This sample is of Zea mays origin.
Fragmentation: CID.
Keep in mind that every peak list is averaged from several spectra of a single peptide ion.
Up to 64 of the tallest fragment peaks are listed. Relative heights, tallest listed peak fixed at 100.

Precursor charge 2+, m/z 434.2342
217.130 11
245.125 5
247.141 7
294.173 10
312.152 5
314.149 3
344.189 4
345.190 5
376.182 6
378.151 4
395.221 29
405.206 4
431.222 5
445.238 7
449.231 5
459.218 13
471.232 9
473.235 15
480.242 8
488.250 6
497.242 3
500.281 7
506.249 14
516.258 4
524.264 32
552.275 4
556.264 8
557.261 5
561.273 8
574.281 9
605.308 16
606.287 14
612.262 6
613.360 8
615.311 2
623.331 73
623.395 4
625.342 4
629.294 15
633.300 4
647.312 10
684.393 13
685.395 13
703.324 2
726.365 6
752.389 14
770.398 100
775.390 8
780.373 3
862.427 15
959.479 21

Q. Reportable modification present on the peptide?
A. Nope.

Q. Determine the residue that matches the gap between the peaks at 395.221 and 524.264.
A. The gap equals 129.043 and corresponds to glutamate (E), which has a residue mass of 129.043.

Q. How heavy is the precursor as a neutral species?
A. First m/z − 1.00728, then × 2: 866.454 Da.

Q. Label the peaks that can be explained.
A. [(294.173, "y(2)"), (395.221, "y(3)"), (524.264, "y(4)"), (623.331, "y(5)"), (770.398, "y(6)"), (245.125, "b(2)"), (344.189, "b(3)"), (473.235, "b(4)"), (574.281, "b(5)"), (506.249, "y(4)-H2O"), (605.308, "y(5)-H2O"), (752.389, "y(6)-H2O"), (556.264, "b(5)-H2O"), (703.324, "b(6)-H2O"), (217.130, "a(2)"), (445.238, "a(4)"), (247.141, "internal FV"), (376.182, "internal FVE"), (557.261, "b(5)-H2O 13C")]

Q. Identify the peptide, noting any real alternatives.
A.
1. PFVETFK: 99%

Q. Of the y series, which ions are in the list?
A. y2, y3, y4, y5 and y6.

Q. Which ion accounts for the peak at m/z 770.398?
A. Ion y(6) is the peak at m/z 770.398: the last 6 residues (FVETFK), charge 1+.

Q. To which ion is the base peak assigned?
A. That peak, m/z 770.398, is y(6): the last 6 residues (FVETFK), charge 1+.

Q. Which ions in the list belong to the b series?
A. b2, b3, b4 and b5.